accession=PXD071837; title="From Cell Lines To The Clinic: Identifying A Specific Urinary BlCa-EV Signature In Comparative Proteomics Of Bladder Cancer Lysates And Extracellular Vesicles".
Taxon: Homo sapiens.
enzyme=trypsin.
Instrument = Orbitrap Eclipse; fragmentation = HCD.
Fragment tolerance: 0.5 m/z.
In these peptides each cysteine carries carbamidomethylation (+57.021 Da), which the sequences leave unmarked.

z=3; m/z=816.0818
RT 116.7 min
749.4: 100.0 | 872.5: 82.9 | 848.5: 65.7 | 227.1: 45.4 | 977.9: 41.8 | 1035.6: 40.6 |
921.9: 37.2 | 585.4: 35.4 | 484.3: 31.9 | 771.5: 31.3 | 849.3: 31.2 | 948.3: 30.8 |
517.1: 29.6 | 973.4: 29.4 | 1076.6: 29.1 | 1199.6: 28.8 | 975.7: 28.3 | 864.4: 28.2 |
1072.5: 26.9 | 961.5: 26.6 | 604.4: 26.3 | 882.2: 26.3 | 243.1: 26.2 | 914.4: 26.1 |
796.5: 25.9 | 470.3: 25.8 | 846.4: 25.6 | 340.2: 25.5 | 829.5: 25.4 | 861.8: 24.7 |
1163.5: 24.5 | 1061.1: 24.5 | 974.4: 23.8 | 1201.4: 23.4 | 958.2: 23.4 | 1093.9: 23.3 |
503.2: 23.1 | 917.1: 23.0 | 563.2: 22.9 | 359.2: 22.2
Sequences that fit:
#1 LLLEPMFEVPNSDIVCVEVDK, high
Modified residues: only the fixed ones
Error: +2.6 ppm
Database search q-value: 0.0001
Protein match: ATP-dependent clpX-like chaperone, mitochondrial (CLPX, O76031)
Neutral mass: 2445.224 Da
Marked peaks: b2 at 227.1 | b3 at 340.2 | b10++ at 585.4 | y6 at 749.4 | y7 at 848.5 | y7 13C at 849.3 | y8 at 961.5 | b8 at 973.4 | b9 at 1072.5 | y9 at 1076.6 | y10 at 1163.5